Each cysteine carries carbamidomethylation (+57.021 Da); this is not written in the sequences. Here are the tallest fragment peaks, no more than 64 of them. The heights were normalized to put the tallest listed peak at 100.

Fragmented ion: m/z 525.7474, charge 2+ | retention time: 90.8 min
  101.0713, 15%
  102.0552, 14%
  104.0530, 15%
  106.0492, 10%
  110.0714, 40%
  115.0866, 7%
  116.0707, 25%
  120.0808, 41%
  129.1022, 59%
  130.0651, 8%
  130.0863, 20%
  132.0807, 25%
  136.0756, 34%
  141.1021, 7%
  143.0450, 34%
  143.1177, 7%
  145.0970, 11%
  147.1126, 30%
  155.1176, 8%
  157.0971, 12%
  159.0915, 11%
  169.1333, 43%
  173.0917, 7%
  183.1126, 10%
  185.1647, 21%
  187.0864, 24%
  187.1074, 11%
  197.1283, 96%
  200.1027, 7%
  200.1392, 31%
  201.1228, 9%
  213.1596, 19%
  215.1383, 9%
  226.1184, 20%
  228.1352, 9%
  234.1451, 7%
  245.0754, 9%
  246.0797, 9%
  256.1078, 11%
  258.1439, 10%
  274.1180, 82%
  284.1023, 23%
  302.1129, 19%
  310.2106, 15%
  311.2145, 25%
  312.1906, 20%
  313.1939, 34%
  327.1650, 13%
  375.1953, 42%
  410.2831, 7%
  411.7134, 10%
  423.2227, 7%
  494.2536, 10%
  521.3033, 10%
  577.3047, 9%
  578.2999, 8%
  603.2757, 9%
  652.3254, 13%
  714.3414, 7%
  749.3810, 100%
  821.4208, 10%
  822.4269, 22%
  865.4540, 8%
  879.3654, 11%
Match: DWPQTFEK
Probability correct: 90%
Modified residues: none
Elemental formula: C49H67N11O15
Monoisotopic mass: 1049.4818 Da
Protein match: Trafficking protein particle complex subunit 9 (TRAPPC9, Q96Q05)
Protein positions: 91-98
Fragment matches: 749.3810: y6+, 274.1180: a2+, 129.1022: y1-H2O+, 375.1953: y6++, 120.0808: imm(F), 147.1126: y1+, 284.1023: b2-H2O+, 130.0863: y1-NH3+, 302.1129: b2+, 101.0713: imm(Q), 102.0552: imm(E), 652.3254: y5+, 327.1650: internal PQT, 159.0915: imm(W), 258.1439: y2-H2O+, 603.2757: internal PQTFE, 423.2227: y3+

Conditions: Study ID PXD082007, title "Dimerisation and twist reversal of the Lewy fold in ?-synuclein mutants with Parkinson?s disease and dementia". Taxon: Homo sapiens. Sample conditions: material: brain; extract: sarkosyl-insoluble fraction; method: label-free LC-MS/MS, Q Exactive Plus. The digest was prepared with trypsin. Fragmentation mode: HCD.